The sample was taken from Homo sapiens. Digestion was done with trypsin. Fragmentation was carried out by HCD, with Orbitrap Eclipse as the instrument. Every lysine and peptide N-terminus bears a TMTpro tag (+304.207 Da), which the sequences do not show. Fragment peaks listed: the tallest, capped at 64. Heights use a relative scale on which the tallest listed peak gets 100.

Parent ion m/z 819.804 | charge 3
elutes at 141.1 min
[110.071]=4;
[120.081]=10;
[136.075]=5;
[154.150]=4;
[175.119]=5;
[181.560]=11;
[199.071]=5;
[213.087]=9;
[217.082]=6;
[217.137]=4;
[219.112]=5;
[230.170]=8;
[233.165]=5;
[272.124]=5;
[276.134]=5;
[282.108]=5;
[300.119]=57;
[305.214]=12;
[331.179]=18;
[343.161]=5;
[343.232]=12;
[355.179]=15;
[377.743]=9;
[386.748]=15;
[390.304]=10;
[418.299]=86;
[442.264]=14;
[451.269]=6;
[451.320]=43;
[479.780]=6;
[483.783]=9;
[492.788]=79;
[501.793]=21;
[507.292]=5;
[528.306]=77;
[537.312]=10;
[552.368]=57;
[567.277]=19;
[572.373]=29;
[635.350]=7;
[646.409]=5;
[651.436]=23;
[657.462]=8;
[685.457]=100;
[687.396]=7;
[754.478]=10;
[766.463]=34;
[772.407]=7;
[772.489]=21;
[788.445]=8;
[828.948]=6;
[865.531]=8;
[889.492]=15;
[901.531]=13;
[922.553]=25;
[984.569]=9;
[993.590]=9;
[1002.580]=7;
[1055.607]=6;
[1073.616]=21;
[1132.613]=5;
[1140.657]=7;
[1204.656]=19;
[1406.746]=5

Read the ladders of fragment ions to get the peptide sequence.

At charge 3+, a precursor m/z of 819.804 gives a neutral mass of 2456.390 Da.

y series from the C-terminal end, starting value H2O + H+ (19.018):
y1 451.320: +432.302 = K(+304.21)
y2 552.368: +101.048 = T
y3 651.436: +99.068 = V
y4 766.463: +115.027 = D
y5 865.531: +99.068 = V
y6 922.553: +57.022 = G
y7 993.590: +71.037 = A
y8 1140.657: +147.067 = F
Delta (MH+ - last y): 1316.74 = residues left unassigned

Reading from the N-terminal end, the b series starts at a proton (1.007):
b1 418.299: +417.292 = L/I with the terminal +304.21
b3 572.373: +154.074 = a gap consistent with G + P
b4 685.457: +113.084 = L/I
b5 772.489: +87.032 = S
b6 901.531: +129.042 = E
b7 1002.580: +101.049 = T
b8 1073.616: +71.036 = A
b9 1204.656: +131.040 = M

Given the precursor mass, the b ion at 1204.656 and the y ion at 1140.657 break bonds that are 113.09 apart: L/I

The steps fix L<154.074>LSETAMLFAGVDVTK, where a mass stands for residues that they leave open. L is written for L/I.

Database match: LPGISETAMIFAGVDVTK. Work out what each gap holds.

154.074 Da is PG, whose residues add up to 154.074.
Total: 2456.385 Da calculated, 2456.390 Da from the precursor.

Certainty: very strong, 99%
Peak assignments: 685.457 b4; 418.299 b1; 552.368 y2; 451.320 y1; 766.463 y4; 572.373 b3; 922.553 y6; 651.436 y3; 1073.616 b8; 772.489 b5; 1204.656 b9; 901.531 b6; 305.214 whole tag; 120.081 imm(F); 754.478 b5-H2O; 390.304 a1; 984.569 b7-H2O; 993.590 y7; 657.462 a4; 865.531 y5; 1002.580 b7; 1140.657 y8; 1055.607 b8-H2O; 217.082 SE internal; 343.161 AGVD internal; 276.134 FAG internal; 272.124 GVD internal; 219.112 FA internal; 199.071 SE-H2O internal